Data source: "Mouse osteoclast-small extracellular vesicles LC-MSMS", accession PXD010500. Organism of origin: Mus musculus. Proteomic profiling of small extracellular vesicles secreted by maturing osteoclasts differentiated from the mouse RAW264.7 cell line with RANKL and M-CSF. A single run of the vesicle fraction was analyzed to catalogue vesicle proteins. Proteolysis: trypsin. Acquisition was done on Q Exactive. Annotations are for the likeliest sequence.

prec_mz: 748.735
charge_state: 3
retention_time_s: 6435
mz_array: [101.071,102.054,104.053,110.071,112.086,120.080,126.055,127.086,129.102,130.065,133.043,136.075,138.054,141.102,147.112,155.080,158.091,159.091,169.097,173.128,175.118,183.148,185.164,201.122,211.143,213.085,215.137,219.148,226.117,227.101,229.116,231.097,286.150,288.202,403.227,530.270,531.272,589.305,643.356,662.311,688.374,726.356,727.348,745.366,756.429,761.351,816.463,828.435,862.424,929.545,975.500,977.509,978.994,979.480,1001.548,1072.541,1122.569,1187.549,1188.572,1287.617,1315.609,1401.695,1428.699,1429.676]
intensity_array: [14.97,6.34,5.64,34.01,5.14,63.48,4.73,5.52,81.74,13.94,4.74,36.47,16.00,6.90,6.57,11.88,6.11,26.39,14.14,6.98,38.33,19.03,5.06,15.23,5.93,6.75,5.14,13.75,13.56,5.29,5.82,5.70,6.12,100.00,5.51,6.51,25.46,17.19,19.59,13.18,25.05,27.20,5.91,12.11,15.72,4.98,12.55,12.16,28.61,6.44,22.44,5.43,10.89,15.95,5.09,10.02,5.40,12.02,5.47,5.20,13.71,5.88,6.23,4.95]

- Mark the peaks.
  175.118 y1; 288.202 y2; 403.227 y3; 589.305 y4; 688.374 y5; 816.463 y6; 929.545 y7; 1401.695 y13; 286.150 b2; 530.270 b4; 643.356 b5; 756.429 b6; 1072.541 b10; 1187.549 b11; 1315.609 b13; 1428.699 b14; 828.435 b16++; 978.994 b18++; 158.091 y1-NH3; 1287.617 a13; 173.128 internal LS-CO; 201.122 internal LS; 227.101 internal EP; 229.116 internal DL; 102.054 Imm-E; 112.086 Imm-R-NH3; 120.080 Imm-F; 159.091 Imm-W

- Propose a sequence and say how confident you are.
  REPFLLSGGDDGALKVWDLR, probability 0.90
Likely co-fragmented peptide: VGGC(cam)FLSLMPQMR [z=2] - 662.311 y5; 862.424 y7; 975.500 y8; 1122.569 y9